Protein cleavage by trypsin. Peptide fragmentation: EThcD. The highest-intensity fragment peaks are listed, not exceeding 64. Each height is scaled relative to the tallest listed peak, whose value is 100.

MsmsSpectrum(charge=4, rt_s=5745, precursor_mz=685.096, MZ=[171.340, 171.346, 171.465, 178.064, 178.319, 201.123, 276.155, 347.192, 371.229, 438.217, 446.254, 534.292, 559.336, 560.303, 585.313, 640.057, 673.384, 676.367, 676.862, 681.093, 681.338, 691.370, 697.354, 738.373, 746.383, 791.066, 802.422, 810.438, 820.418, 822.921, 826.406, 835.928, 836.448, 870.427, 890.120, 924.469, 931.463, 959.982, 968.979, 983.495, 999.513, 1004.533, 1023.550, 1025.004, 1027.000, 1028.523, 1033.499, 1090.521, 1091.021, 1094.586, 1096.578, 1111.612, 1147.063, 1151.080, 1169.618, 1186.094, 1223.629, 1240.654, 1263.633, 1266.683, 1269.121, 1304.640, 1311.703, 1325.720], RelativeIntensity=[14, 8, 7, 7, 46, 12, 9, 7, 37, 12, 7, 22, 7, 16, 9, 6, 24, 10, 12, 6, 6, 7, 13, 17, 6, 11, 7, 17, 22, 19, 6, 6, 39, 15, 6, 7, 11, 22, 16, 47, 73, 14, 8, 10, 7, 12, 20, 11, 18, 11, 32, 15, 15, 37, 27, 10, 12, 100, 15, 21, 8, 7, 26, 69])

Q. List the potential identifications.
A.
- LFC(cam)RPEAIC(cam)VNPPVHEENLFPAK 99%

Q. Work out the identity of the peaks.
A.
- y13++, 746.38
- y21+++, 826.41
- z4, 446.25
- z5, 559.34
- z6, 673.38
- z7, 802.42
- z8, 931.46
- z13++, 738.37
- z16++, 924.47
- z17++, 959.98
- z20++, 1151.08
- c3, 438.22
- c5, 691.37
- c6, 820.42
- c8, 1004.53
- c10, 1263.63
- c14++, 835.93
- c16++, 968.98
- c17++, 1033.50
- c18++, 1090.52
- c19++, 1147.06
- c21++, 1269.12
- c22++, 1304.64
- y2-NH3, 201.12
- c18++ isotope, 1091.02
Probable co-eluting peptide: SLGLYYINVAEK, 2+, precursor 685.37. Ions: y2 276.16, y3 347.19, b4 371.23, b5 534.29, y5 560.30, b6 697.35, b7 810.44, y7 836.45, y8 999.51, b9 1023.55, b10 1094.59, y10 1169.62, b11 1223.63